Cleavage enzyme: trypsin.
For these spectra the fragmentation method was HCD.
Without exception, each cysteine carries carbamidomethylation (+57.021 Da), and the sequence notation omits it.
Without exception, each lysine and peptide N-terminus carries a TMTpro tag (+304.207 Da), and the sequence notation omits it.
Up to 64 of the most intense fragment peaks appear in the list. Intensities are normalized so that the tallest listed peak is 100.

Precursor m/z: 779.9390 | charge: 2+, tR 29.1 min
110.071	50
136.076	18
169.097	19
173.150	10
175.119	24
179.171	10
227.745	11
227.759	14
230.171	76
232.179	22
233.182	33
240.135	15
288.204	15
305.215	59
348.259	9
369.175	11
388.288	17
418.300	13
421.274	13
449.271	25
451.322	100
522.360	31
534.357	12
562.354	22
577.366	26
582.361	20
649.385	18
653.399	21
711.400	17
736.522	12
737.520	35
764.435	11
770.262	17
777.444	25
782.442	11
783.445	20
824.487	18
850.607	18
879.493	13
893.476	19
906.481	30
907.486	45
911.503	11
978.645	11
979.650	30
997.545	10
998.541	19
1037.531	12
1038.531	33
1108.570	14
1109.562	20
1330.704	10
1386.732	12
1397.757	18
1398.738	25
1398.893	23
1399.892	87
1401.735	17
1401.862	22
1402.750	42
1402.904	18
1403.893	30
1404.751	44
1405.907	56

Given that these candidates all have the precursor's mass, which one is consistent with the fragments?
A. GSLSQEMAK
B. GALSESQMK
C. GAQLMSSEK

A, that is, GSLSQEMAK. Matched b and y fragment ions: 12 for A, 3 for B and 3 for C.

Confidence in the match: near certain, 99%
Explained peaks: y1 = 451.322, intact tag = 305.215, y2 = 522.360, b6 = 906.481, b5 = 777.444, b2 = 449.271, b3 = 562.354, y3 = 653.399, y5-NH3 = 893.476, b4 = 649.385, b8 = 1108.570, a2 = 421.274, a3 = 534.357, b7 = 1037.531, y4-H2O = 764.435, y4 = 782.442, y6 = 997.545